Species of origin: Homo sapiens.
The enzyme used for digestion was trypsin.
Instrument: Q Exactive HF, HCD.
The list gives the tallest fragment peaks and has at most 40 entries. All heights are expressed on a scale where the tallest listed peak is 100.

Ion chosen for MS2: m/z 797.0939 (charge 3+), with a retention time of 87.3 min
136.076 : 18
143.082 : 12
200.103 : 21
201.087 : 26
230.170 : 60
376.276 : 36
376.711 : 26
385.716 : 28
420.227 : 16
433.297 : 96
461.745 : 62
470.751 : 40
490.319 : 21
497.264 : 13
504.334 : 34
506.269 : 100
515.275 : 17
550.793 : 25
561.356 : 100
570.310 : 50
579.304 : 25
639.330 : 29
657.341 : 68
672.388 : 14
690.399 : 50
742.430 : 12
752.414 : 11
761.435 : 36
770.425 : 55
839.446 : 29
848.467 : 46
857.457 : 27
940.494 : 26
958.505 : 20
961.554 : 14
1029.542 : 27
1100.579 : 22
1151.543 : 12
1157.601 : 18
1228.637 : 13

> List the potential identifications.
1. [TMT6plex]-GPADSLSTAAGAAELSAEGAGK[TMT6plex]	99%

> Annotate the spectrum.
143.082 is int AA; 200.103 is int AAG; 201.087 is int AE; 230.170 is intact tag; 376.276 is y1; 433.297 is y2; 504.334 is y3; 561.356 is y4; 570.310 is b4; 639.330 is b5-H2O; 657.341 is b5; 672.388 is y5-H2O; 690.399 is y5; 742.430 is a6; 752.414 is b6-H2O; 761.435 is y6; 770.425 is b6; 839.446 is b7-H2O; 848.467 is y7; 857.457 is b7; 940.494 is b8-H2O; 958.505 is b8; 961.554 is y8; 1029.542 is b9; 1100.579 is b10; 1157.601 is b11; 1228.637 is b12

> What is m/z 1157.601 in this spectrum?
m/z 1157.601 is labelled b11, which refers to the first 11 residues (GPADSLSTAAG), charge 1+.

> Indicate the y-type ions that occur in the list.
y1, y2, y3, y4, y5, y6, y7 and y8.